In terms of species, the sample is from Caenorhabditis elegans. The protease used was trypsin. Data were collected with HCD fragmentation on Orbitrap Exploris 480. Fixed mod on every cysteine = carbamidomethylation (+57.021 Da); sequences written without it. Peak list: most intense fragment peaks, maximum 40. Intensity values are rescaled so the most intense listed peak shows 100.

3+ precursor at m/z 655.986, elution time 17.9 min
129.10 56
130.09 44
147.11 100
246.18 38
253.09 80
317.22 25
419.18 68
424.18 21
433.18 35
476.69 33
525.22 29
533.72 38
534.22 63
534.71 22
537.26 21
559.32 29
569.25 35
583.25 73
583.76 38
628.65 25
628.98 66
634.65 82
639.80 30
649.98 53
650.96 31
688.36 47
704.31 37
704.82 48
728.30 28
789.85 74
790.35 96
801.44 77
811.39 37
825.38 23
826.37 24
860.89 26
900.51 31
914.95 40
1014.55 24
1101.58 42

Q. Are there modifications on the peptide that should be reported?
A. Yes. What should be reported: oxidation on M4.

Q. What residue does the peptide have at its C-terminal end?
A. Lysine, symbol K.

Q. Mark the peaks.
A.
147.11 → y1
246.18 → y2
317.22 → y3
559.32 → y6
688.36 → y7
801.44 → y8
900.51 → y9
1014.55 → y10
1101.58 → y11
914.95 → y17 2+
253.09 → b2
728.30 → b6
433.18 → b7 2+
476.69 → b8 2+
533.72 → b9 2+
583.25 → b10 2+
639.80 → b11 2+
704.31 → b12 2+
789.85 → b14 2+
825.38 → b15 2+
860.89 → b16 2+
129.10 → y1-H2O
130.09 → y1-NH3
424.18 → b7-H2O 2+
634.65 → prec-CH4SO 3+
649.98 → prec-H2O 3+
704.82 → b12 2+ isotope
790.35 → b14 2+ isotope

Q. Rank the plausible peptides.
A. HDLM[Oxidation]QSHSNVIENGAAVK (99%)